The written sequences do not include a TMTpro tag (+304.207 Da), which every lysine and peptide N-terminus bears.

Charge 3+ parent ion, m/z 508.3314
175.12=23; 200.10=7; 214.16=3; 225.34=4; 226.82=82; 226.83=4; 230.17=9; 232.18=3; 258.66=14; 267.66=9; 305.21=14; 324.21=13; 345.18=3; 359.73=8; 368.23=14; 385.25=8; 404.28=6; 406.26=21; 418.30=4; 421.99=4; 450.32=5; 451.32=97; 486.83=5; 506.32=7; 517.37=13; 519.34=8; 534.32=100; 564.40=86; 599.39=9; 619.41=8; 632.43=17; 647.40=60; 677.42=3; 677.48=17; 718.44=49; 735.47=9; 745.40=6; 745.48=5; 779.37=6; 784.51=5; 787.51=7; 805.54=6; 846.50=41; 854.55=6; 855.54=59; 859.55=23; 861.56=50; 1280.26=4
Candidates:
- TQLAQIIK | 99%
Mods: only the fixed ones; Molecular formula: C57[13C]14H125N13[15N]4O18; Calculated mass: 1521.9740 Da; Precursor mass error: -1.0 ppm; Bonds covered: 7 of 7; From protein: Copper-transporting ATPase copA (copA, Q6ML02); Species: Bdellovibrio bacteriovorus; Measured neutral mass: 1521.972 Da; Order taken from the database: none
Fragment assignments: {"int(AQ)": 200.10, "cleaved tag": 305.21, "b1+": 406.26, "y1+": 451.32, "a2+": 506.32, "b2+": 534.32, "y2+": 564.40, "a3+": 619.41, "b3+": 647.40, "y3+": 677.48, "b4+": 718.44, "y4+": 805.54, "b5+": 846.50, "y5-NH3+": 859.55}

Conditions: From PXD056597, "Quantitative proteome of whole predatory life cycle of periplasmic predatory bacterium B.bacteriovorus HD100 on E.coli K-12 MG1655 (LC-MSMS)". Organism(s): Bdellovibrio bacteriovorus HD100. Conditions of this sample: strain: HD100 and K-12 MG1655; material: cell pellet; genotype: wild type; medium: Ca/HEPES buffer. The digest was prepared with trypsin. Acquisition instrument: Orbitrap Fusion Lumos.